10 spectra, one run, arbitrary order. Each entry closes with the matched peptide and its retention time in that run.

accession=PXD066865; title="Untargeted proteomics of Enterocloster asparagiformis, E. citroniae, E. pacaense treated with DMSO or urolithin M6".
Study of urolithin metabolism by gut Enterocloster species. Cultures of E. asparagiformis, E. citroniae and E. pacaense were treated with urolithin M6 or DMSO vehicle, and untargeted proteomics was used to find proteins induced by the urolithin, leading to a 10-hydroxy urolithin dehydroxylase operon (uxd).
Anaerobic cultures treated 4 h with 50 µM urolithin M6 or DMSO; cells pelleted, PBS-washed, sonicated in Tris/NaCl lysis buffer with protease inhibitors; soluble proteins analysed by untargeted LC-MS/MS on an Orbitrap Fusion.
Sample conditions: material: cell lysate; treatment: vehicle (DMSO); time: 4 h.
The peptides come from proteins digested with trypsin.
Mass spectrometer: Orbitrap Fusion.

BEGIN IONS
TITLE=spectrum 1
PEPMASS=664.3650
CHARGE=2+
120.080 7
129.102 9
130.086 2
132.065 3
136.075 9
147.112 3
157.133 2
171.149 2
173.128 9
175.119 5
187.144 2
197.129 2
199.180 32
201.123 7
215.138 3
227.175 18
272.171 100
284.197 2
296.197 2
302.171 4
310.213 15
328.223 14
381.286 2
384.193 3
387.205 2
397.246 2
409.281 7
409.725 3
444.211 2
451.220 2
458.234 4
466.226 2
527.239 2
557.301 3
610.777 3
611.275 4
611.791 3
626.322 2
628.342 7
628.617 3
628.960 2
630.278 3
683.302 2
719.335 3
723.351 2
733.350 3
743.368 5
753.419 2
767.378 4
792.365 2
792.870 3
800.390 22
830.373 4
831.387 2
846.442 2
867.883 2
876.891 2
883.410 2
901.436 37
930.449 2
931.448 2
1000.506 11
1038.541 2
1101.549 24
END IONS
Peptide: IITVTGDAVADPR
ID confidence: 0.99
Competing matches: none
Interpreted peaks:
173.13,TV-CO internal
175.12,y1
187.14,IT-CO internal
197.13,IT-H2O internal
199.18,a2
201.12,TV internal
215.14,IT internal
227.18,b2
272.17,y2
302.17,TVT internal
310.21,b3-H2O
328.22,b3
409.28,b4-H2O
451.22,y9 2+
458.23,y4
557.30,y5
628.34,y6
743.37,y7
753.42,b8-H2O
800.39,y8
901.44,y9
1000.51,y10
1038.54,b11-H2O
1101.55,y11
Recorded at 76.2 min

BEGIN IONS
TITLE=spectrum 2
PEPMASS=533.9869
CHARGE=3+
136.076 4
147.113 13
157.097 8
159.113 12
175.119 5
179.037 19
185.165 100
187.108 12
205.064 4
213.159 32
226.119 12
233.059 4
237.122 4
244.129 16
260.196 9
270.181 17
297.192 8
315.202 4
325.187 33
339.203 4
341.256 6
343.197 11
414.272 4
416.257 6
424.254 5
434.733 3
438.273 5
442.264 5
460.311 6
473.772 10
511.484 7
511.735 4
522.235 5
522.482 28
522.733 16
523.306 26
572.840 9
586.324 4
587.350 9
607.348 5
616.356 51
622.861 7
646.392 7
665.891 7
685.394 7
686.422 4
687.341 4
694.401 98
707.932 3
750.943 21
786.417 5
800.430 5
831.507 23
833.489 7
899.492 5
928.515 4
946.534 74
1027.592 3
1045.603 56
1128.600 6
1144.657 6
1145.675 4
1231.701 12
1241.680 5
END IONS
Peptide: VLGVSVVDGKWSIIK
ID confidence: 0.99
Competing matches: none
Interpreted peaks:
147.11,y1
157.10,GV internal
159.11,VS-CO internal
185.17,a2
187.11,VS internal
213.16,b2
226.12,GVS-H2O internal
244.13,GVS internal
260.20,y2
270.18,b3
343.20,GVSV internal
416.26,y7 2+
438.27,b5-H2O
460.31,y4
473.77,y8 2+
523.31,y9 2+
572.84,y10 2+
607.35,y11-H2O 2+
616.36,y11 2+
646.39,y5
665.89,y12 2+
685.39,y13-H2O 2+
694.40,y13 2+
750.94,y14 2+
831.51,y7
928.52,y8-H2O
946.53,y8
1027.59,y9-H2O
1045.60,y9
1231.70,y11
Recorded at 111.8 min

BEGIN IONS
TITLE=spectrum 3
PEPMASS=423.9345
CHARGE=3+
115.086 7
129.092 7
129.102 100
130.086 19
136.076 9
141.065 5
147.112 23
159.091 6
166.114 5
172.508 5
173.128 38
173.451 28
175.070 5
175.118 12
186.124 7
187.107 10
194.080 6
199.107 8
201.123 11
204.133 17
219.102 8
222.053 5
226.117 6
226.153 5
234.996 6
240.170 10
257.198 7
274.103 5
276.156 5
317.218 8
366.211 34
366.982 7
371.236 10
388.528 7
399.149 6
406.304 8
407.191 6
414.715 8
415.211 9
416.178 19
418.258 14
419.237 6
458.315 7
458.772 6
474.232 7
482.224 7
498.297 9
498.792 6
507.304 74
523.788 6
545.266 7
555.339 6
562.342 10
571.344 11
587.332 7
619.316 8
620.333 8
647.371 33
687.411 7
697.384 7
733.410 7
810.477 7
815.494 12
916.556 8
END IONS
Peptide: KKPTKEQLIGK
ID confidence: 0.99
Competing matches: none
Interpreted peaks:
129.10,b2 2+
130.09,y1-NH3
147.11,y1
186.12,y2-H2O
187.11,y2-NH3
199.11,PT internal
204.13,y2
226.15,KP internal
240.17,b2-NH3
257.20,b2
317.22,y3
418.26,precursor-NH3 3+
458.77,y8 2+
498.30,y9-H2O 2+
498.79,y9-NH3 2+
507.30,y9 2+
562.34,b10 2+
571.34,y10 2+
687.41,y6
697.38,PTKEQL internal
815.49,y7
916.56,y8
Recorded at 24.5 min

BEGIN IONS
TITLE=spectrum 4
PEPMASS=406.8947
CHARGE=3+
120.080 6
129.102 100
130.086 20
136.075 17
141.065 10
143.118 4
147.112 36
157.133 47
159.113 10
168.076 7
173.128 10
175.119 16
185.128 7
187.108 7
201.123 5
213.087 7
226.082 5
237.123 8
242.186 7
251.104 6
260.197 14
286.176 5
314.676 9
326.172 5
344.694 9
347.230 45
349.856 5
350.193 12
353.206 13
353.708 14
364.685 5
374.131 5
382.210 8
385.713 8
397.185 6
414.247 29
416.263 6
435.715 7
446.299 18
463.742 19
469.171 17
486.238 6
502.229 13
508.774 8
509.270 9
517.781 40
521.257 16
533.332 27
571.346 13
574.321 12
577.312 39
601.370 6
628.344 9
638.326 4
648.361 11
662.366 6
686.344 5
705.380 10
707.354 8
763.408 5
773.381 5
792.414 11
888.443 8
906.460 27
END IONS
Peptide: ALKNSGDSVSLK
ID confidence: 0.99
Competing matches: none
Interpreted peaks:
129.10,y1-H2O
130.09,y1-NH3
147.11,y1
157.13,a2
159.11,SV-CO internal
173.13,SL-CO internal
185.13,b2
187.11,SV internal
201.12,SL internal
242.19,y2-H2O
260.20,y2
347.23,y3
374.13,NSGD internal
446.30,y4
508.77,y10-H2O 2+
509.27,y10-NH3 2+
517.78,y10 2+
533.33,y5
574.32,y11 2+
648.36,y6
686.34,b7
705.38,y7
773.38,b8
792.41,y8
888.44,y9-H2O
906.46,y9
Recorded at 40.6 min

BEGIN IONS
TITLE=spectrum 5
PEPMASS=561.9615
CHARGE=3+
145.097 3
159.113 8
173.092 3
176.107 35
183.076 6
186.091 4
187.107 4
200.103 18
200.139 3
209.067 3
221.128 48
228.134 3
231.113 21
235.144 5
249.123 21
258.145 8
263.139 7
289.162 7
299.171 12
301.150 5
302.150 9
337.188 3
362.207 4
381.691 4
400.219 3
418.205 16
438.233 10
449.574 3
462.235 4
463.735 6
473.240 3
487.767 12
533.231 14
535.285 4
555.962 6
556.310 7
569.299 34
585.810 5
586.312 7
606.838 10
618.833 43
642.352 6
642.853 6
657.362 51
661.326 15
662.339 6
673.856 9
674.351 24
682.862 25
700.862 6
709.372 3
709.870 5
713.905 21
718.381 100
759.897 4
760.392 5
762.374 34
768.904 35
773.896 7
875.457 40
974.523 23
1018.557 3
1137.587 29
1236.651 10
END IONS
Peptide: FTAQVYVLTKDEGGR
ID confidence: 0.99
Competing matches: none
Interpreted peaks:
145.10,TA-CO internal
173.09,TA internal
200.10,AQ internal
200.14,QV-CO internal
221.13,a2
228.13,QV internal
231.11,b2-H2O
235.14,VY-CO internal
249.12,b2
263.14,VY internal
289.16,y3
299.17,AQV internal
301.15,TAQ internal
302.15,b3-H2O
362.21,VYV internal
381.69,y7 2+
400.22,TAQV internal
418.21,y4
438.23,y8 2+
462.24,AQVY internal
487.77,y9 2+
533.23,y5
555.96,precursor-H2O 3+
569.30,y10 2+
618.83,y11 2+
661.33,y6
673.86,y12-H2O 2+
674.35,y12-NH3 2+
682.86,y12 2+
709.37,y13-H2O 2+
709.87,y13-NH3 2+
718.38,y13 2+
759.90,y14-H2O 2+
760.39,y14-NH3 2+
762.37,y7
768.90,y14 2+
875.46,y8
974.52,y9
1137.59,y10
1236.65,y11
Recorded at 80.7 min

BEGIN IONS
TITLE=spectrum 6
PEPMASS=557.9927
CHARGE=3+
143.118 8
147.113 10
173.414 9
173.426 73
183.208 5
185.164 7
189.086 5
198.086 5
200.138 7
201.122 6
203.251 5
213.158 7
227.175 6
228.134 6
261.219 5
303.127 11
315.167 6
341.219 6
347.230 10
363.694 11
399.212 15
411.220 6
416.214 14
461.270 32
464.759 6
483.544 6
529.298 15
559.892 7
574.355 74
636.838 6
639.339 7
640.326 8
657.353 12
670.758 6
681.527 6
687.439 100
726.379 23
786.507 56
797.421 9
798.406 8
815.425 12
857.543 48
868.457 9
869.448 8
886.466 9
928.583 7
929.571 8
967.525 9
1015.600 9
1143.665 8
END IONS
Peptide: TSNLLGASAAVLLNSIK
ID confidence: 0.99
Competing matches: none
Interpreted peaks:
147.11,y1
185.16,VL-CO internal
189.09,b2
200.14,NL-CO internal
201.12,SI internal
213.16,VL internal
227.18,LL internal
228.13,NL internal
303.13,b3
315.17,SNL internal
341.22,NLL internal
347.23,y3
416.21,b4
461.27,y4
529.30,b5
574.36,y5
639.34,b7-H2O
640.33,b7-NH3
657.35,b7
687.44,y6
726.38,b8-H2O
786.51,y7
797.42,b9-H2O
798.41,b9-NH3
815.43,b9
857.54,y8
868.46,b10-H2O
869.45,b10-NH3
886.47,b10
928.58,y9
967.53,b11-H2O
1015.60,y10
1143.67,y12
Recorded at 143.8 min

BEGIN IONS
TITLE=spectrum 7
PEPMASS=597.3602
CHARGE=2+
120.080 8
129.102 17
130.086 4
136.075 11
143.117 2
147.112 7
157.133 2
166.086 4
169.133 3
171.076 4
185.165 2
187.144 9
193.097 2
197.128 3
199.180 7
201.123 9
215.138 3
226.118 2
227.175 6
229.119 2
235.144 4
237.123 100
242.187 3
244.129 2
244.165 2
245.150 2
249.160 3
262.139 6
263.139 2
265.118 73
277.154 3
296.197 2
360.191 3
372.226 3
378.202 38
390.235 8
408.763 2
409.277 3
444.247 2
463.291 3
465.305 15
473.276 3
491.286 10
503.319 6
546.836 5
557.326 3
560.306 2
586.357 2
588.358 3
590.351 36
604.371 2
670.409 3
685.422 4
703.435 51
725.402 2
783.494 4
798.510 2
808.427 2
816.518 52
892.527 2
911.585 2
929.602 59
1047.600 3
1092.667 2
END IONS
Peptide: TYLLLSLKDK
ID confidence: 0.99
Competing matches: none
Interpreted peaks:
129.10,y1-H2O
130.09,y1-NH3
136.08,imm(Y)
147.11,y1
199.18,LL-CO internal
201.12,LS internal
227.18,LL internal
237.12,a2
242.19,LK internal
244.13,y2-H2O
249.16,YL-CO internal
262.14,y2
265.12,b2
277.15,YL internal
360.19,b3-H2O
372.23,y3-H2O
378.20,b3
390.24,y3
408.76,y7 2+
444.25,SLKD internal
463.29,a4
465.31,y8 2+
473.28,b4-H2O
491.29,b4
503.32,y4
546.84,y9 2+
586.36,b5-H2O
588.36,precursor-H2O 2+
590.35,y5
604.37,b5
685.42,y6-H2O
703.44,y6
798.51,y7-H2O
816.52,y7
911.59,y8-H2O
929.60,y8
1047.60,b9
1092.67,y9
Recorded at 90.7 min

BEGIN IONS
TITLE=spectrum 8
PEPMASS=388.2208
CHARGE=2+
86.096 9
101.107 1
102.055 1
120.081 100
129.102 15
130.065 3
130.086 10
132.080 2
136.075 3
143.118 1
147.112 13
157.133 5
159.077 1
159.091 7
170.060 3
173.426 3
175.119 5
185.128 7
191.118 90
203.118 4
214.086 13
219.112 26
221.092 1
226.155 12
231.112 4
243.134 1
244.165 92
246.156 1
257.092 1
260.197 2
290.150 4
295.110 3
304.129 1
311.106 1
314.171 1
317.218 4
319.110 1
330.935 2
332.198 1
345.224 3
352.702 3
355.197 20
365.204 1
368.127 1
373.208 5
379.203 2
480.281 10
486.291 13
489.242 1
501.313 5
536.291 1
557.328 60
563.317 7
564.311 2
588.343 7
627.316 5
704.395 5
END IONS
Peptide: AFALEPK
ID confidence: 0.99
Competing matches: none
Interpreted peaks:
86.10,imm(L/I)
101.11,imm(K)
102.06,imm(E)
120.08,imm(F)
129.10,y1-H2O
130.09,y1-NH3
147.11,y1
157.13,AL-CO internal
185.13,AL internal
191.12,a2
219.11,b2
226.16,y2-H2O
243.13,LE internal
244.17,y2
290.15,b3
314.17,ALE internal
332.20,FAL internal
352.70,y6 2+
355.20,y3-H2O
373.21,y3
486.29,y4
557.33,y5
704.40,y6
Recorded at 65.7 min

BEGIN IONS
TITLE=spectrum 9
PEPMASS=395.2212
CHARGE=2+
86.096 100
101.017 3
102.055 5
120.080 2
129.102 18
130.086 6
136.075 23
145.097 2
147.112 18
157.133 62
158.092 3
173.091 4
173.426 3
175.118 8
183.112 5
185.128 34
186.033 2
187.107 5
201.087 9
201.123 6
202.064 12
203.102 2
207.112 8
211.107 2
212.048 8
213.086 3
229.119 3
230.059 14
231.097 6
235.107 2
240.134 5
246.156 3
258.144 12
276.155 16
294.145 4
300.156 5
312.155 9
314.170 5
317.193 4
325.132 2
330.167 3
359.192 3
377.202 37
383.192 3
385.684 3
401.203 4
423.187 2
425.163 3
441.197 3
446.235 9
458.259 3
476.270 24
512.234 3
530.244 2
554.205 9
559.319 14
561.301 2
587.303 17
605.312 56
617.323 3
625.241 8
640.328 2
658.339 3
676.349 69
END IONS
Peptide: LAEVTEK
ID confidence: 0.99
Competing matches: none
Interpreted peaks:
86.10,imm(L/I)
102.06,imm(E)
129.10,y1-H2O
130.09,y1-NH3
147.11,y1
157.13,a2
173.09,AE-CO internal
183.11,VT-H2O internal
185.13,b2
201.09,AE internal
201.12,VT internal
203.10,TE-CO internal
211.11,EV-H2O internal
213.09,TE-H2O internal
229.12,EV internal
231.10,TE internal
258.14,y2-H2O
276.16,y2
300.16,AEV internal
314.17,b3
330.17,y6-NH3 2+
359.19,y3-H2O
377.20,y3
401.20,AEVT internal
458.26,y4-H2O
476.27,y4
587.30,y5-H2O
605.31,y5
658.34,y6-H2O
676.35,y6
Recorded at 34.1 min

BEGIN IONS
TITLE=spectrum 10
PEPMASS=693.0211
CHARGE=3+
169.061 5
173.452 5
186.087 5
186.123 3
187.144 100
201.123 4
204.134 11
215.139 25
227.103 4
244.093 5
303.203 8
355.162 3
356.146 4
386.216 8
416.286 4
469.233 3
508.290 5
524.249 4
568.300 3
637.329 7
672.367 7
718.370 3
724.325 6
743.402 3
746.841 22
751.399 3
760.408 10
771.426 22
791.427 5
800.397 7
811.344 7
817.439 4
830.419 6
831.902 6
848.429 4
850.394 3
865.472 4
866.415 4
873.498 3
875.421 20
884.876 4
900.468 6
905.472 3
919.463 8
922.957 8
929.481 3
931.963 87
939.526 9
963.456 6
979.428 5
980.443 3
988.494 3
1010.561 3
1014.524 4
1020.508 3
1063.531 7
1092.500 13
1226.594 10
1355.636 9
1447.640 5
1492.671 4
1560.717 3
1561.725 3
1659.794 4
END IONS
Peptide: TILSGIHEYYEPEELVGK
ID confidence: 0.99
Competing matches: none
Interpreted peaks:
186.12,y2-H2O
187.14,a2
201.12,LS internal
204.13,y2
215.14,b2
227.10,EP internal
303.20,y3
356.15,EPE internal
386.22,y7 2+
416.29,y4
469.23,PEEL internal
568.30,PEELV internal
771.43,y7
831.90,y14 2+
866.42,y15-H2O 2+
875.42,y15 2+
900.47,y8
922.96,y16-H2O 2+
931.96,y16 2+
1014.52,b9
1063.53,y9
1226.59,y10
1355.64,y11
Recorded at 107.5 min